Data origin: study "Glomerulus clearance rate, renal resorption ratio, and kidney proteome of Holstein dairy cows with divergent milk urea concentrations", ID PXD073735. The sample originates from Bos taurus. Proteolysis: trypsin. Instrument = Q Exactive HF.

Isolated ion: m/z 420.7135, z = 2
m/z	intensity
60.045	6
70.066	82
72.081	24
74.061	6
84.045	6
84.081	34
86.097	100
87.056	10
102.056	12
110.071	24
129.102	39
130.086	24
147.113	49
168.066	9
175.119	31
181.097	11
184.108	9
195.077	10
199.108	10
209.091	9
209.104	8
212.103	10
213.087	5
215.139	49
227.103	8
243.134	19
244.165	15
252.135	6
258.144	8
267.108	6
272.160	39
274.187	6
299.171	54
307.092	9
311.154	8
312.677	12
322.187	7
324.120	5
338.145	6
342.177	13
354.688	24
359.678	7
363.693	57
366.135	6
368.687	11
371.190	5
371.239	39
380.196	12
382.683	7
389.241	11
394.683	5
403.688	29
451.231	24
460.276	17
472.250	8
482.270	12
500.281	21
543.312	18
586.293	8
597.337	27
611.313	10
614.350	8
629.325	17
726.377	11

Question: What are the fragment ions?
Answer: y1 = 175.119, y2 = 274.187, y3 = 371.239, y4 = 500.281, y5 = 629.325, y6 = 726.377, y6++ = 363.693, b2 = 212.103, y4-H2O = 482.270, y5-H2O = 611.313, y6-H2O++ = 354.688, b2-NH3 = 195.077, b3-NH3 = 324.120, a1 = 87.056, a2 = 184.108, immonium P = 70.066, immonium V = 72.081, immonium E-H2O = 84.045, immonium E = 102.056

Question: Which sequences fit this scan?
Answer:
1) NPEEPVR (99%)
Further peaks fit a co-eluting peptide: LEHALEK, charge 2, m/z 420.23; its peaks: y1 = 147.113, b2 = 243.134, b3 = 380.196, y3 = 389.241, b4 = 451.231, y4 = 460.276, y5 = 597.337